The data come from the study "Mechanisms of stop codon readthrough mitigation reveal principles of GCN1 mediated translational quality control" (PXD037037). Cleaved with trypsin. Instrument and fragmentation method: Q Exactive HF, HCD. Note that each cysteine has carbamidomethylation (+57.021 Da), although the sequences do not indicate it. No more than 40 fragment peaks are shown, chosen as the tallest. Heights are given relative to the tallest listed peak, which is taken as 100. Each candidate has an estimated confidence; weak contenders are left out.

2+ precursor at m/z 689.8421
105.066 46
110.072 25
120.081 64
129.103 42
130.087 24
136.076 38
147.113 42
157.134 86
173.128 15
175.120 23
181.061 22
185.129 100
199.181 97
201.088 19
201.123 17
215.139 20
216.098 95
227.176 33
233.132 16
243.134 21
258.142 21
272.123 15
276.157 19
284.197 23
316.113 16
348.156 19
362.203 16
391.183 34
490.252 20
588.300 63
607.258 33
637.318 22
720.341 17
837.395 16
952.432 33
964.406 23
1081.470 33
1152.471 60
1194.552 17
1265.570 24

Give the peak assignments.
y1 +K = 147.113, y2 +E = 276.157, y3 +D = 391.183, y4 +V = 490.252, y5 +F = 637.318, y7 +AE = 837.395, y8 +D = 952.432, y9 +E = 1081.470, y10 +I = 1194.552, b2 +IA = 185.129, y1-18 = 129.103, y1-17 = 130.087, y2-18 = 258.142, a2 = 157.134, internal AE = 201.088, internal IE-28 = 215.139, internal IE = 243.134, internal EDA = 316.113, internal AEF = 348.156, F immonium = 120.081

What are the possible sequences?
IAIEDAEFVDEK
Estimated probability: 99%